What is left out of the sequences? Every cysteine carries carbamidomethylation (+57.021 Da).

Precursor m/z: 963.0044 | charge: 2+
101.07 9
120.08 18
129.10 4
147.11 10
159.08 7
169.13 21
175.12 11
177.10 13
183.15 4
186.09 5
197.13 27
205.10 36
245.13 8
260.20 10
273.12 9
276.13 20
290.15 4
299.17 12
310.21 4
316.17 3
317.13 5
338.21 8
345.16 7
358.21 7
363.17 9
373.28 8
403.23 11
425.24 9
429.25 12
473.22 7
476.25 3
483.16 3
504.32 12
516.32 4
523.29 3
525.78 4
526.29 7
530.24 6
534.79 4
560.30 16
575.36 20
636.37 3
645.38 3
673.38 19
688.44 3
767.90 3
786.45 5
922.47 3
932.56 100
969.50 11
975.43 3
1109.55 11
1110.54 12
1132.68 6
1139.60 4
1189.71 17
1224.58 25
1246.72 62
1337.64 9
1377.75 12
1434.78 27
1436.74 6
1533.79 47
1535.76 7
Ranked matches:
#1 GFASQGMGGSIPFIAMLLK	0.99
PTMs: none
Formula: C88H141N21O23S2
Theoretical neutral mass: 1923.9951 Da
Error: -0.4 ppm
Matched intensity: 60%
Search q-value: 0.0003
From protein: Peptidase M20/M25/M40, putative (Tb06.28F21.350, Q581E8)
Protein positions: 402-420
Fragment matches: y8 = 932.56; y12 = 1246.72; b2 = 205.10; y14 = 1434.78; y5 = 575.36; b3 = 276.13; int. PFIAML = 673.38; imm F = 120.08; y11 = 1189.71; a2 = 177.10; y4 = 504.32; int. PFIA = 429.25; y2 = 260.20; y1 = 147.11; imm Q = 101.07; int. SQG = 273.12; b4 = 363.17; int. PF = 245.13; y3 = 373.28; int. AS = 159.08; int. IPF = 358.21; b5-H2O = 473.22; b4-H2O = 345.16; b6-H2O = 530.24; y10 = 1132.68; int. QG = 186.09; y1-H2O = 129.10; b11-H2O = 975.43; y6 = 688.44; int. IAM = 316.17

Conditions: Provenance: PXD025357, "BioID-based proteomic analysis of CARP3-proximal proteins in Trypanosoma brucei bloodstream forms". Species of origin: Trypanosoma brucei. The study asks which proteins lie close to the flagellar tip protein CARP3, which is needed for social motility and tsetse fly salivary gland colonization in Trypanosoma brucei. Recorded for this sample: material: cells; time: bloodstream form. The proteins were cleaved with trypsin. Spectra were acquired on Q Exactive. Peaks come from MaxQuant's processed lists, in which most multiply charged fragments are given as 1+.